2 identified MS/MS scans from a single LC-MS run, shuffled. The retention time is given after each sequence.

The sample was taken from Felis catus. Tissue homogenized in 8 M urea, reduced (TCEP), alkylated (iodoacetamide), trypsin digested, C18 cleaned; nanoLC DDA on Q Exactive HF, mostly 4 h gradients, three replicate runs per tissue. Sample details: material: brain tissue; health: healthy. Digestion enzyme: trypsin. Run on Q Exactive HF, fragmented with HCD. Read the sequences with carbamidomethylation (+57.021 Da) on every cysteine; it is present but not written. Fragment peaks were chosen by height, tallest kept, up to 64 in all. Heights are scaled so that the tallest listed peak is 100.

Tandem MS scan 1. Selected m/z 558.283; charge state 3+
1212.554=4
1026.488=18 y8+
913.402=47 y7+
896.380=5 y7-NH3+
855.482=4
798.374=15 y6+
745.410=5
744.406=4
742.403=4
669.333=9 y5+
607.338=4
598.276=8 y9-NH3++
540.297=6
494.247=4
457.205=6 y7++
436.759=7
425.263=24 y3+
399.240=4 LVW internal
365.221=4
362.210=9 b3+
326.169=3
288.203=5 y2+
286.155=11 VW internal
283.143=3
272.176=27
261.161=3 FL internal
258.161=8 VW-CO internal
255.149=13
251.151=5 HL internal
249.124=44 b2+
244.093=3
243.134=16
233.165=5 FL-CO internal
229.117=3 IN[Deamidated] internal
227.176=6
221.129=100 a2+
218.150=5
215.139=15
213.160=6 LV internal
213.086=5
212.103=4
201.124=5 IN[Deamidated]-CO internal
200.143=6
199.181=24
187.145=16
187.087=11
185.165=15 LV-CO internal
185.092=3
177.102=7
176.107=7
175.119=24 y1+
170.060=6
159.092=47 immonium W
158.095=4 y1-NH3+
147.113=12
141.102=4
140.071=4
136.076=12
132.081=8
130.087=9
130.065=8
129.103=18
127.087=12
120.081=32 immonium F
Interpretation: TFLVWIN[Deamidated]EEDHLR
Certainty: high
Lower-ranked matches: -
Eluted at 93.8 min

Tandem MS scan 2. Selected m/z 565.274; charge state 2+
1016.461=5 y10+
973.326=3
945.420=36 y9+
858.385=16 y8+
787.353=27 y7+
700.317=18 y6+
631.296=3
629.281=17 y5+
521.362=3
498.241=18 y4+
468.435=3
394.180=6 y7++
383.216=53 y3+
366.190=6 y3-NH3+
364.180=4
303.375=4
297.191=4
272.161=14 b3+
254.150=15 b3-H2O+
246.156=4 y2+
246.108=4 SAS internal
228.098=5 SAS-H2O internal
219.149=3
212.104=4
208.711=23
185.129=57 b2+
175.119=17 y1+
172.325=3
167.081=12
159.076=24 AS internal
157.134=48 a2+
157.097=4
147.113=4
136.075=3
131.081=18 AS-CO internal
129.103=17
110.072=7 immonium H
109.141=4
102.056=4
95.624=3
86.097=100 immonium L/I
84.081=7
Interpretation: LASASAMDHAR
Certainty: high
Lower-ranked matches: -
Eluted at 24.0 min